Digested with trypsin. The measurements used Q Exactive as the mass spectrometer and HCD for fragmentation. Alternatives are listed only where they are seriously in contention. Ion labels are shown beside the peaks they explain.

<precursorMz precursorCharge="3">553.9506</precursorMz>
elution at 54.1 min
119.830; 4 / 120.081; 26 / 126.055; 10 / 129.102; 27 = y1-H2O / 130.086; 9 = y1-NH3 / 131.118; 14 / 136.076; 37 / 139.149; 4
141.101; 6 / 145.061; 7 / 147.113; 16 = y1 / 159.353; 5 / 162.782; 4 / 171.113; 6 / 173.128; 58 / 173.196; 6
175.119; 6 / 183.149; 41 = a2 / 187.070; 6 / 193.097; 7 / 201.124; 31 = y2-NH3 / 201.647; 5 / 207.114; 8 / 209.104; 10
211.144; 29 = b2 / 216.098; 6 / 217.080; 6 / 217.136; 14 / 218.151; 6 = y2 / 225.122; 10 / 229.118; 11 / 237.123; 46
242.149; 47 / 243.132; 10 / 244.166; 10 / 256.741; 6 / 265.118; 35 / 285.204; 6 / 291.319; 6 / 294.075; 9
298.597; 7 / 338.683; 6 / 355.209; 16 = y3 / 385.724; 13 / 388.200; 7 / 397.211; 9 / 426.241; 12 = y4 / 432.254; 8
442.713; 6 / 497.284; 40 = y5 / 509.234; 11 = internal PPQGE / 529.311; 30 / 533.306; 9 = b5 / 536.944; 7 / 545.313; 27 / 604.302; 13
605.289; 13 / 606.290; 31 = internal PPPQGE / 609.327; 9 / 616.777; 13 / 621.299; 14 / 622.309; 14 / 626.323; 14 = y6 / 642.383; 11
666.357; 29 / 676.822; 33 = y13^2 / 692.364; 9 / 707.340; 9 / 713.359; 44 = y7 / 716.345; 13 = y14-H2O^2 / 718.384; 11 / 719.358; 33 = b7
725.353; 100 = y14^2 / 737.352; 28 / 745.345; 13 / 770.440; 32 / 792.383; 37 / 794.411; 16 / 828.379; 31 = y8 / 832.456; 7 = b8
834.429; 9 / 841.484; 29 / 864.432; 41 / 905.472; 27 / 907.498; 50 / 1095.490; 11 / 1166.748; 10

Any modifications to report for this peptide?
None to report.

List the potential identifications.
LPPPQGELDSEAAHAK
Conf.: 99%

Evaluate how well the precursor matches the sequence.
Error +2.1 ppm vs. calculated m/z 553.9494.